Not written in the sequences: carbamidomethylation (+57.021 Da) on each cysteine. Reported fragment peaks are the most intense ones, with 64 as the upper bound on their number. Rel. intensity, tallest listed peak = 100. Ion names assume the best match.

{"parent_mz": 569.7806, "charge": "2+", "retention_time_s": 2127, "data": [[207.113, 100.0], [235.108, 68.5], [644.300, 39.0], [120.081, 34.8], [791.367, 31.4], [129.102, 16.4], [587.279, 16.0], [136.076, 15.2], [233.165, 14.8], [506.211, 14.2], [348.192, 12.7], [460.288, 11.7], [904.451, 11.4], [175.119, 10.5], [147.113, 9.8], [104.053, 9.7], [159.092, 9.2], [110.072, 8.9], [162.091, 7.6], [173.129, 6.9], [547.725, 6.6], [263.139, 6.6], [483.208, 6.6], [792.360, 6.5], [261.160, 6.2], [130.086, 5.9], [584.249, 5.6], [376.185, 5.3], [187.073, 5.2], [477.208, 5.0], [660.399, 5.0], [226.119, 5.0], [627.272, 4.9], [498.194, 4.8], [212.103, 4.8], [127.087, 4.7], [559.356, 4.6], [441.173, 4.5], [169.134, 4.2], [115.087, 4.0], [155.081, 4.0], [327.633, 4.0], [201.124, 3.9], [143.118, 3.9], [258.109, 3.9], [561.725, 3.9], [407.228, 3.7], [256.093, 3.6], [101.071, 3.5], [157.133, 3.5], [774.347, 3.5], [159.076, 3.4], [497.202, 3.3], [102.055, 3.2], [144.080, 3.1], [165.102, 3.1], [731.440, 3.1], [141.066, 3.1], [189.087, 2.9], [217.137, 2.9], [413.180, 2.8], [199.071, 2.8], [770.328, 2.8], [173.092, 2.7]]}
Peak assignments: 147.113 y1+ | 376.185 y3+ | 587.279 y5+ | 644.300 y6+ | 791.367 y7+ | 904.451 y8+ | 235.108 b2+ | 348.192 b3+ | 129.102 y1-H2O+ | 130.086 y1-NH3+ | 627.272 y6-NH3+ | 774.347 y7-NH3+ | 207.113 a2+ | 127.087 internal GP-CO | 155.081 internal GP | 212.103 internal PN | 233.165 internal FL-CO | 261.160 internal FL | 441.173 internal PNND | 120.081 immonium F
Candidate: SFLFGPNNDK (prob. 0.99)
PTMs: none; Calculated mass: 1137.5455 Da

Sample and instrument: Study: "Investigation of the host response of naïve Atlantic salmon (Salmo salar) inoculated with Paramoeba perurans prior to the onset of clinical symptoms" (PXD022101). Sample species: Salmo salar. Recorded for this sample: material: blood serum. The protease here was trypsin. Mass spectrometer Q Exactive, fragmentation HCD.